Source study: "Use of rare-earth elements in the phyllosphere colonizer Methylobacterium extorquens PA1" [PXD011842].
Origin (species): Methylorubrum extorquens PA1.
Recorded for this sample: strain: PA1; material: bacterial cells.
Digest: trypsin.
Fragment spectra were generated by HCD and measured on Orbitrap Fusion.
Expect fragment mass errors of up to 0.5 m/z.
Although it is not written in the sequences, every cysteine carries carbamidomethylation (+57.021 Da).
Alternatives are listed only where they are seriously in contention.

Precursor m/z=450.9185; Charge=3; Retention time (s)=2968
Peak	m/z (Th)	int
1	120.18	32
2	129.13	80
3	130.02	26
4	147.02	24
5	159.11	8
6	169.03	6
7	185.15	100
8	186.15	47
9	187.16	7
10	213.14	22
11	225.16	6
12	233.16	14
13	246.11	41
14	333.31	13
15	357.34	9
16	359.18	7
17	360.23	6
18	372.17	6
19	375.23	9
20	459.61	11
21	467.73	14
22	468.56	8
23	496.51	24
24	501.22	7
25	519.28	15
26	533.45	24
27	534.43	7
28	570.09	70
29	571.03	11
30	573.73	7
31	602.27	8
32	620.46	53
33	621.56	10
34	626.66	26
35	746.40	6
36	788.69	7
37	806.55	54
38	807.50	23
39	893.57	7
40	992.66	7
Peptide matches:
1. VLFGKWSGTEVK | 99%
Modifications: none
Molecular formula: C64H99N15O17
Monoisotopic mass: 1349.7343 Da
Matched intensity: 74%
Bonds covered: 10 of 11
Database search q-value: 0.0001
Neutral mass: 1349.734 Da
Order not fixed by the main ion series: G8-T9
Ions assigned: y(1) 147.02, y(2) 246.11, y(3) 375.23, y(5) 533.45, y(6) 620.46, y(7) 806.55, y(8)²⁺ 467.73, y(9)²⁺ 496.51, y(10)²⁺ 570.09, y(11)²⁺ 626.66, b(2) 213.14, y(1)-H2O 129.13, y(6)-H2O 602.27, a(2) 185.15, b(6)-H2O²⁺ or y(3)-H2O 357.34, imm. F 120.18, imm. W 159.11, y(5)+i 534.43, y(6)+i 621.56, y(7)+i 807.50